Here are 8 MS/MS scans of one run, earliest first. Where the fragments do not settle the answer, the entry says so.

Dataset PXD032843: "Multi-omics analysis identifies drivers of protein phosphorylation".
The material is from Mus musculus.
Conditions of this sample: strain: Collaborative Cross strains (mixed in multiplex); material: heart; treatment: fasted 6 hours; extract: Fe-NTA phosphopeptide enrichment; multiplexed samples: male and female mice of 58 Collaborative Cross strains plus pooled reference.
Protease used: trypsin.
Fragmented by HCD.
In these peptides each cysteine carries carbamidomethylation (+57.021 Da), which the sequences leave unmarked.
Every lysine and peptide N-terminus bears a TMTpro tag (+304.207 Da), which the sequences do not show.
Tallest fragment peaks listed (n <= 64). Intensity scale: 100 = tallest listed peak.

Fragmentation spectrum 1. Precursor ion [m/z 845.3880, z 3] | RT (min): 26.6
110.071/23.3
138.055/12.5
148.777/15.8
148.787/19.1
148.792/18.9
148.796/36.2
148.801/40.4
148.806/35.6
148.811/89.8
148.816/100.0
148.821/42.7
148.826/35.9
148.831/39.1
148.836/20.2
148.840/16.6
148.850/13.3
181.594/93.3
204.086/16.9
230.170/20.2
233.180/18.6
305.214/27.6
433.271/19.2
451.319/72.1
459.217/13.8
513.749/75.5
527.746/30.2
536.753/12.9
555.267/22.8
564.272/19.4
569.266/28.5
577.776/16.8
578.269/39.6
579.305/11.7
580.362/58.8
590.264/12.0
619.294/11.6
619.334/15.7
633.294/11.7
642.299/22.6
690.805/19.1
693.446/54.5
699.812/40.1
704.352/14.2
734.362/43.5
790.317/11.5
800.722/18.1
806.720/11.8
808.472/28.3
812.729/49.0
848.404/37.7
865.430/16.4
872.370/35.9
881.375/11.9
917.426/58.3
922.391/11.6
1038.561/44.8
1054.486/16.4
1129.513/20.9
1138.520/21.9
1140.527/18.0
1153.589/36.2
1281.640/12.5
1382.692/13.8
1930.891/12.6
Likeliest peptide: QGEDNS[Phospho]HTQDTEDLEK (confidence 99%)
Bonds covered: 12 of 15; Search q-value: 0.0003; Observed mass: 2533.142 Da
What each peak is: 451.319 [y1]; 580.362 [y2]; 917.426 [b6-H3PO4]; 693.446 [y3]; 812.729 [parent-H3PO4^3]; 1038.561 [y6]; 734.362 [b4]; 699.812 [b10-H3PO4^2]; 578.269 [b8-H3PO4^2]; 848.404 [b5]; 1153.589 [y7]; 872.370 [b13-H3PO4^2]; 527.746 [b7-H3PO4^2]; 808.472 [y4]; 305.214 [intact tag]; 110.071 [immonium H]; 642.299 [b9-H3PO4^2]; 433.271 [b1]; 1054.486 [b7-H3PO4]; 619.334 [b3]; 1382.692 [y9]; 1281.640 [y8]; 790.317 [b11-H2O^2]

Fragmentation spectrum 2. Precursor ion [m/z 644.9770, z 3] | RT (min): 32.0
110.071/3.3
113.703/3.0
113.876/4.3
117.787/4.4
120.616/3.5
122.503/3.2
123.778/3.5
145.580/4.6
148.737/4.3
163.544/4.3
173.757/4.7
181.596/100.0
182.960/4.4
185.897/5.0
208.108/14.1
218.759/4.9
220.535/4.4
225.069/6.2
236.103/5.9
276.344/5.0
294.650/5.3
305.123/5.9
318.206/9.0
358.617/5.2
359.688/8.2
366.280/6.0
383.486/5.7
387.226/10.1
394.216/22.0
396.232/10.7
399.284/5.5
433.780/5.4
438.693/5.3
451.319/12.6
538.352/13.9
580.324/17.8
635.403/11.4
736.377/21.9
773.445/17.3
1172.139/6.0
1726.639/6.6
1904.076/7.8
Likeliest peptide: TSSSS[Phospho]PLSS[Phospho]PSK (confidence 65%) / TSSSS[Phospho]PLS[Phospho]SPSK (confidence 15%) / TSSS[Phospho]SPLSS[Phospho]PSK (confidence 15%)
Too few site-determining ions to place the modification firmly.
Observed mass: 1931.909 Da
What each peak is for the leading candidate: 736.377 [b5-H3PO4]; 580.324 [b3]; 538.352 [y2]; 451.319 [y1]; 635.403 [y3]; 396.232 [y5-H3PO4^2]; 318.206 [y3^2]

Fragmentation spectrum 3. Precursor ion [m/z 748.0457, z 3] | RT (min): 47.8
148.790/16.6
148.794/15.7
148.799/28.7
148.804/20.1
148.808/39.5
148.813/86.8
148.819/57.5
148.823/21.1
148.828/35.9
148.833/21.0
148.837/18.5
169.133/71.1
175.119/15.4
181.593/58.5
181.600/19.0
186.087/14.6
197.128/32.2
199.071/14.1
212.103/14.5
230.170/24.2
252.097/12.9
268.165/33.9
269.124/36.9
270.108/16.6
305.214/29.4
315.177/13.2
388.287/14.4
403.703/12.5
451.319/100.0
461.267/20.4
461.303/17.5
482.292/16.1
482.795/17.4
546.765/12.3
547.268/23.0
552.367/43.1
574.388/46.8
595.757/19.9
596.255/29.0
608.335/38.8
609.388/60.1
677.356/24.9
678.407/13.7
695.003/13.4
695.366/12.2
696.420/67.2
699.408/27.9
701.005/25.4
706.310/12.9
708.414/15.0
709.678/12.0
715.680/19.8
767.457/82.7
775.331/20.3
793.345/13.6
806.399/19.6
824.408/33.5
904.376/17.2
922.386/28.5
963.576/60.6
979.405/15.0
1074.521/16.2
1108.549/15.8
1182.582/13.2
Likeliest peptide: SS[Phospho]FSEGQTAPVASGTK (confidence 85%) / S[Phospho]SFSEGQTAPVASGTK (confidence 15%)
Too few site-determining ions to place the modification firmly.
Bonds covered: 10 of 15; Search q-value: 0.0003; Observed mass: 2241.115 Da
What each peak is for the leading candidate: 451.319 [y1]; 767.457 [y5]; 696.420 [y4]; 963.576 [y7]; 609.388 [y3]; 552.367 [y2]; 608.335 [b3-H3PO4]; 268.165 [internal APV]; 824.408 [b5-H3PO4]; 305.214 [intact tag]; 922.386 [b5]; 461.267 [b2-H3PO4]; 775.331 [b4-H2O]; 482.795 [y7^2 iso1]; 904.376 [b5-H2O]; 482.292 [y7^2]; 979.405 [b6]; 678.407 [y4-H2O]; 793.345 [b4]; 706.310 [b3]; 695.366 [b4-H3PO4]

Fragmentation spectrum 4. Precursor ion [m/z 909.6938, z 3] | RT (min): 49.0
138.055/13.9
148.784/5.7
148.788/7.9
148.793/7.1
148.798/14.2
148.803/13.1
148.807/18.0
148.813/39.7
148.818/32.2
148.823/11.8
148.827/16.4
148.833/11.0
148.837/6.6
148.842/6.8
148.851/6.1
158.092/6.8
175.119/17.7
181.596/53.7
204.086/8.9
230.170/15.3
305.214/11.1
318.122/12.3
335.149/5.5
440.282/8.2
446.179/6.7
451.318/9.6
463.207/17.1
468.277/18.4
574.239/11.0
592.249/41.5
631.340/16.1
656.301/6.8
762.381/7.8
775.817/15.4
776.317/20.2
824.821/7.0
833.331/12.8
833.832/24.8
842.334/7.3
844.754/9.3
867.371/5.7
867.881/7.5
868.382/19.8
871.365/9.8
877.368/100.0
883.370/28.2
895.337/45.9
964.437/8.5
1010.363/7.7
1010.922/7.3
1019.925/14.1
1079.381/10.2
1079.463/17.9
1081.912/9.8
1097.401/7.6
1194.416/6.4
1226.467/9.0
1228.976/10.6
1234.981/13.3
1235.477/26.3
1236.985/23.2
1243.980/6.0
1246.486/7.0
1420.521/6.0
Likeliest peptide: YYMSDDIS[Phospho]RDSDGMDEQCR (confidence 55%) / YYMSDDISRDS[Phospho]DGMDEQCR (confidence 45%)
Too few site-determining ions to place the modification firmly.
Observed mass: 2726.060 Da
What each peak is for the leading candidate: 895.337 [y7]; 592.249 [y4]; 833.832 [y14-H3PO4^2 iso1]; 776.317 [y13-H3PO4^2 iso1]; 468.277 [b1]; 1079.463 [b6]; 175.119 [y1]; 463.207 [y3]; 631.340 [b2]; 775.817 [y13-H3PO4^2]; 833.331 [y14-H3PO4^2]; 318.122 [y2-NH3]; 305.214 [intact tag]; 574.239 [y4-H2O]; 1079.381 [y9-H2O]; 964.437 [b5]; 440.282 [a1]; 762.381 [b3]; 1010.363 [y8]; 1097.401 [y9]; 867.881 [b12-H3PO4^2]; 158.092 [y1-NH3]; 446.179 [y3-NH3]; 1194.416 [y10-H2O]; 335.149 [y2]

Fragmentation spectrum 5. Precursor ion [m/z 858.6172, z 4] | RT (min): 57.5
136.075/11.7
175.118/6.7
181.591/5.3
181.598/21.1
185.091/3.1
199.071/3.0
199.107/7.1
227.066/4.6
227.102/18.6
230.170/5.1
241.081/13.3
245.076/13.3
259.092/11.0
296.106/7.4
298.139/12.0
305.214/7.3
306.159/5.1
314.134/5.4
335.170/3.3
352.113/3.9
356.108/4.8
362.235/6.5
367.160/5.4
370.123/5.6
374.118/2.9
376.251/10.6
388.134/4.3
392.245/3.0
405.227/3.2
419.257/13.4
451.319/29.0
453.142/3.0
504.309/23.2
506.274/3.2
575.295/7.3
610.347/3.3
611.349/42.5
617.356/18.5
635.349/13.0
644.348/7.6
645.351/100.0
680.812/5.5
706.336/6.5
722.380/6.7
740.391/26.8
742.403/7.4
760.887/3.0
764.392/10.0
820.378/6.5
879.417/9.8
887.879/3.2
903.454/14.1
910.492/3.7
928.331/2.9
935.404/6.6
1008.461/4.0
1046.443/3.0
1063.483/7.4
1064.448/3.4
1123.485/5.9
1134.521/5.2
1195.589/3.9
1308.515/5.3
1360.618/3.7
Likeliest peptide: GGPEPPASSEM[Oxidation]DDNSLS[Phospho]PEACYECK (confidence 45%) / GGPEPPAS[Phospho]SEM[Oxidation]DDNSLSPEACYECK (confidence 20%) / GGPEPPASS[Phospho]EM[Oxidation]DDNSLSPEACYECK (confidence 20%) / GGPEPPASSEM[Oxidation]DDNS[Phospho]LSPEACYECK (confidence 15%)
Too few site-determining ions to place the modification firmly.
Observed mass: 3430.440 Da
What each peak is for the leading candidate: 645.351 [b4]; 611.349 [y2]; 451.319 [y1]; 740.391 [y3]; 227.102 [internal PE]; 617.356 [a4]; 903.454 [y4]; 419.257 [b2]; 298.139 [internal PEA]; 136.075 [immonium Y]; 742.403 [b5]; 1063.483 [y5]; 305.214 [intact tag]; 199.107 [internal PE-CO]; 722.380 [y3-H2O]; 362.235 [b1]; 680.812 [y8^2]; 1134.521 [y6]; 1195.589 [b10-H2O]; 910.492 [b7]; 453.142 [internal CYE]

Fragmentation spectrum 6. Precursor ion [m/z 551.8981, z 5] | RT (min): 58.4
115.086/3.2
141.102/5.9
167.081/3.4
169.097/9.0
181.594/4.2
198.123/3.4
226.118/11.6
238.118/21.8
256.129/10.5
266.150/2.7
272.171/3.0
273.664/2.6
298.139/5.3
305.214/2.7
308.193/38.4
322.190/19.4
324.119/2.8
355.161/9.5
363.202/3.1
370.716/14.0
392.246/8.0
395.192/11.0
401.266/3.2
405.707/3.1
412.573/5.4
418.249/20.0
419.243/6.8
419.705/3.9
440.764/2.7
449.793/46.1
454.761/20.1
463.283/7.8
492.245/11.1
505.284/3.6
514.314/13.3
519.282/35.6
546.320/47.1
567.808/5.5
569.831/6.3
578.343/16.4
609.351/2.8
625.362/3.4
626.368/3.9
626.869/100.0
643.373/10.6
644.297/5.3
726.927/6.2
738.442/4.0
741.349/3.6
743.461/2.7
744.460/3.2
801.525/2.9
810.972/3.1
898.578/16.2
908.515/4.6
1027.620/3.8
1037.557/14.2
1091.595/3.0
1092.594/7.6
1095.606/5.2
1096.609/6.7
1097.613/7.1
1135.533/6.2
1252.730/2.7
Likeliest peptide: SAT[Phospho]PPPAEPASLPQEPPKPR (confidence 99%)
Bonds covered: 12 of 19; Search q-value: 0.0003; Observed mass: 2754.454 Da
What each peak is: 626.869 [y8^2]; 546.320 [b3-H3PO4]; 449.793 [y5^2]; 238.118 [internal PAS-H2O]; 418.249 [y8^3]; 578.343 [y7^2]; 898.578 [y5]; 1037.557 [b8-H3PO4]; 514.314 [y6^2]; 226.118 [internal PQ]; 492.245 [internal PPPAE]; 395.192 [internal PPAE]; 643.373 [b4-H3PO4]; 256.129 [internal PAS]; 355.161 [internal PQE]; 169.097 [internal PA]; 392.246 [b1]; 463.283 [b2]; 569.831 [y7-NH3^2]; 1135.533 [b8]; 726.927 [y10^2]; 141.102 [internal PA-CO]; 644.297 [b3]; 298.139 [internal PAE]; 908.515 [b7-H3PO4]; 1027.620 [y6]; 741.349 [b4]; 198.123 [internal PQ-CO]; 401.266 [y4^2]; 363.202 [internal PPPA]; 810.972 [y12^2]; 272.171 [y2]; 801.525 [y4]; 1252.730 [y8]; 266.150 [internal PPA]; 305.214 [intact tag]

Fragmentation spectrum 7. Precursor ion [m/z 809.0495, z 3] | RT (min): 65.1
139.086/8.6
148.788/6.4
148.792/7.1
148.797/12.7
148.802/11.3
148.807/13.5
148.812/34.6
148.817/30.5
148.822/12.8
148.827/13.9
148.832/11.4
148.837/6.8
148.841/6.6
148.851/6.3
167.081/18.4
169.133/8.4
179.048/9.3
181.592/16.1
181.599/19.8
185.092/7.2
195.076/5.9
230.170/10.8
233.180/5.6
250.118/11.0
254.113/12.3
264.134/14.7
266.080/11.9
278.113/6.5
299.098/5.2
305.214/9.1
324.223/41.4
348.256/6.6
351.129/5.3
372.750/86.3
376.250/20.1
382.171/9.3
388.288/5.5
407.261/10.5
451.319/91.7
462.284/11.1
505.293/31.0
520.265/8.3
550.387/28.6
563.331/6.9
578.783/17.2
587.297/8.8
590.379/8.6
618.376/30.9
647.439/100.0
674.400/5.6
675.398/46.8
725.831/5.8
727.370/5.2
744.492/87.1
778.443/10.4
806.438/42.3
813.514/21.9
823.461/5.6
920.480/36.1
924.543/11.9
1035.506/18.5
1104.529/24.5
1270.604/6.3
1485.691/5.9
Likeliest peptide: AELGMNDS[Phospho]PSQS[Phospho]PPVK (confidence 95%)
Bonds covered: 11 of 15; Observed mass: 2424.127 Da
What each peak is: 647.439 [y3]; 451.319 [y1]; 744.492 [y4]; 372.750 [y4^2]; 675.398 [b4]; 806.438 [b5]; 324.223 [y3^2]; 920.480 [b6]; 505.293 [b2]; 618.376 [b3]; 550.387 [y2]; 1104.529 [b8-H3PO4]; 813.514 [y5-H3PO4]; 376.250 [b1]; 1035.506 [b7]; 167.081 [internal PS-H2O]; 407.261 [y5-H3PO4^2]; 778.443 [a5]; 305.214 [intact tag]; 590.379 [a3]; 185.092 [internal PS]; 563.331 [y8-H3PO4^2]; 348.256 [a1]

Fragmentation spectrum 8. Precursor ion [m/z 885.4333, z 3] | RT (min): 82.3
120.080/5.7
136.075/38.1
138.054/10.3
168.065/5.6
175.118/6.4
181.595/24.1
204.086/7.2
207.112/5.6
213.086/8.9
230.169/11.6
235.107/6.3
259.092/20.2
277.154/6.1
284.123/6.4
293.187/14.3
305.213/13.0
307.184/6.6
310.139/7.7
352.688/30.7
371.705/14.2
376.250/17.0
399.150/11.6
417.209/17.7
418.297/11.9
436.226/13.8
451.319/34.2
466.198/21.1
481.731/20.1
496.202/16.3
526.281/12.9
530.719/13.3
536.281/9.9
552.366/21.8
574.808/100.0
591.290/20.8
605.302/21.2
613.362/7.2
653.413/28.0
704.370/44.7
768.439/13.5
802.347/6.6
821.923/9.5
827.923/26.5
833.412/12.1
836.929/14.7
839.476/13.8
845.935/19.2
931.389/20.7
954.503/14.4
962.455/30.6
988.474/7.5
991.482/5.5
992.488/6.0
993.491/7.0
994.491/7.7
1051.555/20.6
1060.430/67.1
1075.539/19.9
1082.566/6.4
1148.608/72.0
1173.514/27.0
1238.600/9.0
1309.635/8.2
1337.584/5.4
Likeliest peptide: ACS[Phospho]VEELYAVPPDADTTK (confidence 99%)
Bonds covered: 14 of 17; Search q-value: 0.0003; Observed mass: 2653.278 Da
What each peak is: 574.808 [y8^2]; 1148.608 [y8]; 1060.430 [b6]; 704.370 [b4-H3PO4]; 136.075 [immonium Y]; 451.319 [y1]; 962.455 [b6-H3PO4]; 653.413 [y3]; 1173.514 [b7]; 552.366 [y2]; 605.302 [b3-H3PO4]; 931.389 [b5]; 1051.555 [y7]; 259.092 [internal EE]; 1075.539 [b7-H3PO4]; 376.250 [b1]; 496.202 [internal PPDAD]; 954.503 [y6]; 839.476 [y5]; 768.439 [y4]; 305.213 [intact tag]; 526.281 [y7^2]; 833.412 [b5-H3PO4]; 399.150 [internal PDAD]; 536.281 [b2]; 1238.600 [b8-H3PO4]; 213.086 [internal PD]; 1309.635 [b9-H3PO4]; 310.139 [internal PPD]; 802.347 [b4]; 284.123 [internal PDA]; 235.107 [internal YA]; 277.154 [internal LY]; 207.112 [internal YA-CO]